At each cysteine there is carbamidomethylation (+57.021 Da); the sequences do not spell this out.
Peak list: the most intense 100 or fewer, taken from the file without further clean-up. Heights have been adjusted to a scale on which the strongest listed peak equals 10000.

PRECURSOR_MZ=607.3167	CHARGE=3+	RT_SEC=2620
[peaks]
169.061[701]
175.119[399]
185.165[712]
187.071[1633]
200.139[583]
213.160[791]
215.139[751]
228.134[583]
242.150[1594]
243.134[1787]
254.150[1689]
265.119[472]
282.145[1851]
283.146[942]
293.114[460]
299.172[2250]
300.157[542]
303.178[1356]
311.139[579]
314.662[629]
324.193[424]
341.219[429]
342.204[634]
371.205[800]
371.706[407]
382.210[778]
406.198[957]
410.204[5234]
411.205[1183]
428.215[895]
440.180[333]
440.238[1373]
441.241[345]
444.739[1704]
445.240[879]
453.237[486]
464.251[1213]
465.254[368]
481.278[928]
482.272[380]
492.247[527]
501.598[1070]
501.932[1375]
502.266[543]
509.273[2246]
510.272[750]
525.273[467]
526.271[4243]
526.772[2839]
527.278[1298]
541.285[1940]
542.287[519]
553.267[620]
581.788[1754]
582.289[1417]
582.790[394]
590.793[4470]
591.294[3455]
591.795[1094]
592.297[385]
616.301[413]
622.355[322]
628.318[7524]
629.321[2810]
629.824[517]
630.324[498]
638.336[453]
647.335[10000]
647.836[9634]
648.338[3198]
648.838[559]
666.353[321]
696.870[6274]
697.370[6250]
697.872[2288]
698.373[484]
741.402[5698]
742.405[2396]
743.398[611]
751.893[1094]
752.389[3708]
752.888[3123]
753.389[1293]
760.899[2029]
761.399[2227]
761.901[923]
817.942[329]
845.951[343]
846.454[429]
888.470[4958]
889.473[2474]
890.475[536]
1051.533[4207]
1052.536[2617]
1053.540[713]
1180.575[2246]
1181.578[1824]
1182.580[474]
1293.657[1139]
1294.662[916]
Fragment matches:
m/z 175.119: y1 +R
m/z 303.178: y3 +GA
m/z 440.238: y4 +H
m/z 541.285: y5 +T
m/z 628.318: y6 +S
m/z 314.662: y6 2+
m/z 741.402: y7 +L
m/z 371.205: y7 2+
m/z 888.470: y8 +F
m/z 444.739: y8 2+
m/z 1051.533: y9 +Y
m/z 526.271: y9 2+
m/z 1180.575: y10 +E
m/z 590.793: y10 2+
m/z 1293.657: y11 +L
m/z 647.335: y11 2+
m/z 696.870: y12 2+ +V
m/z 760.899: y13 2+ +Q
m/z 845.951: y15 2+ +GL
m/z 187.071: b2 +EG
m/z 300.157: b3 +L
m/z 428.215: b4 +Q
m/z 581.788: y10-H2O 2+
m/z 751.893: y13-H2O 2+
m/z 169.061: b2-H2O
m/z 282.145: b3-H2O
m/z 410.204: b4-H2O
m/z 509.273: b5-H2O
m/z 622.355: b6-H2O
m/z 752.389: b7-NH3
m/z 185.165: int VL-CO
m/z 200.139: int QV-CO
m/z 213.160: int VL
m/z 215.139: int LE-CO
m/z 228.134: int QV
m/z 242.150: int LQ
m/z 243.134: int LE
m/z 265.119: int EY-CO
m/z 283.146: int YF-CO
m/z 293.114: int EY
m/z 299.172: int GLQ
m/z 311.139: int YF
m/z 324.193: int VLE-H2O
m/z 341.219: int LQV
m/z 342.204: int VLE
m/z 406.198: int LEY
m/z 440.180: int EYF
m/z 553.267: int LEYF
m/z 371.706: y7 2+ iso1
m/z 411.205: b4-H2O iso1
m/z 441.241: y4 iso1
m/z 445.240: y8 2+ iso1
m/z 510.272: b5-H2O iso1
m/z 526.772: y9 2+ iso1
m/z 527.278: y9 2+ iso2
m/z 542.287: y5 iso1
m/z 582.289: y10-H2O 2+ iso1
m/z 582.790: y10-H2O 2+ iso2
m/z 591.294: y10 2+ iso1
m/z 591.795: y10 2+ iso2
m/z 592.297: y10 2+ iso3
m/z 629.321: y6 iso1
m/z 630.324: y6 iso2
m/z 647.836: y11 2+ iso1
m/z 648.338: y11 2+ iso2
m/z 648.838: y11 2+ iso3
m/z 697.370: y12 2+ iso1
m/z 697.872: y12 2+ iso2
m/z 698.373: y12 2+ iso3
m/z 742.405: y7 iso1
m/z 753.389: b7-NH3 iso1
m/z 761.399: y13 2+ iso1
m/z 761.901: y13 2+ iso2
m/z 846.454: y15 2+ iso1
m/z 889.473: y8 iso1
m/z 890.475: y8 iso2
m/z 1052.536: y9 iso1
m/z 1053.540: y9 iso2
m/z 1181.578: y10 iso1
m/z 1182.580: y10 iso2
m/z 1294.662: y11 iso1
Rank 1: EGLQVLEYFLSTHGAR - 0.99
Elemental formula: C82H126N22O25 | Calculated monoisotopic mass: 1818.9264 Da | Precursor mass error: +1.0 ppm | Bonds covered: 14 of 15 | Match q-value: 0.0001 | Protein: DNA-directed RNA polymerase subunit beta' (rpoC, A0A0D8FX28) | Protein positions: 838-853 | Species: Ferrimicrobium acidiphilum | Observed mass: 1818.928 Da | Residues the ladder does not order: G14-A15

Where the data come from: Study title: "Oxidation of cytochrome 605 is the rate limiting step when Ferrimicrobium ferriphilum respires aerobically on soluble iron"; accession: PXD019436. The sample was sourced from Ferrimicrobium acidiphilum DSM 19497. Sample details: run type: fraction series; strain: DSM 19497; material: cells; fraction: basic reverse phase fraction 04. The proteins were cleaved with trypsin. The fragmentation method was HCD, and the measurements were made on Orbitrap Fusion.